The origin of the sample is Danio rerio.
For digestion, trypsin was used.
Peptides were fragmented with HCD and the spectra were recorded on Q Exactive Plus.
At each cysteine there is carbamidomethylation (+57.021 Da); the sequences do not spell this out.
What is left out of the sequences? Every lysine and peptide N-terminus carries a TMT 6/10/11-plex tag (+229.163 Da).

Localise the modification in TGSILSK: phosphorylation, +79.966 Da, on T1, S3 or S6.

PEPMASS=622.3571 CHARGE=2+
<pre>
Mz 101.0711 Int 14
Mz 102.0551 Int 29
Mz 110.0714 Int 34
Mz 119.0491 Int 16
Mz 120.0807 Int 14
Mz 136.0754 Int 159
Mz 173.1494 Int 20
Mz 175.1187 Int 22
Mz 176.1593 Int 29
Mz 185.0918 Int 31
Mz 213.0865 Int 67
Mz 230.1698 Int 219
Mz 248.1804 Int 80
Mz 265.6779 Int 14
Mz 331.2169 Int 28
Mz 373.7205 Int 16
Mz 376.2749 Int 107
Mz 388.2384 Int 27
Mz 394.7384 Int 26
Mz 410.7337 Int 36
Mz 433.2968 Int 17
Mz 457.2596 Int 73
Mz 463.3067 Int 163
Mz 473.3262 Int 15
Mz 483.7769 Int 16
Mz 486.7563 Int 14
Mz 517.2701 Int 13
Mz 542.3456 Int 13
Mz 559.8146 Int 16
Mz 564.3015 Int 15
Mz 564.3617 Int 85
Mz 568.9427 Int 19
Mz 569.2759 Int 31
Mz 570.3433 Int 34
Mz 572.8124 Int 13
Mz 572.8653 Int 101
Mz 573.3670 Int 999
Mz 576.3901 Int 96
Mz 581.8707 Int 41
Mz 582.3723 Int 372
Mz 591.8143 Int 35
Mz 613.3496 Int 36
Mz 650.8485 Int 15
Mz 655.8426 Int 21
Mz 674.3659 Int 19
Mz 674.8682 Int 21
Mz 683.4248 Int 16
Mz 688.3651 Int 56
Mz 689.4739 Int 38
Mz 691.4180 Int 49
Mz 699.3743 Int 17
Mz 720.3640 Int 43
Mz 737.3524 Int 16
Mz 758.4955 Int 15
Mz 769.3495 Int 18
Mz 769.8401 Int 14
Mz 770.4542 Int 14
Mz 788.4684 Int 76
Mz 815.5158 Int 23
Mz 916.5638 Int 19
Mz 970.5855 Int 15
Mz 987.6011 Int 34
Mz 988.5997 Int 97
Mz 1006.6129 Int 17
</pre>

TGS(ph)ILSK, with S3 as the site. Placement on S3 fits b1 at 331.2169 and b2 at 388.2384; placement on T1 does not. S3, not S6, is consistent with y2 at 463.3067, y3 at 576.3901 and y4 at 689.4739.

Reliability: 98%
Assignments: 376.2749 (y1), 463.3067 (y2), 576.3901 (y3), 689.4739 (y4), 331.2169 (b1), 388.2384 (b2), 758.4955 (y5-H3PO4), 815.5158 (y6-H3PO4), 570.3433 (b4-H3PO4), 683.4248 (b5-H3PO4), 770.4542 (b6-H3PO4), 573.3670 (p-H3PO4^2+), 613.3496 (p-H2O^2+), 230.1698 (tag ion)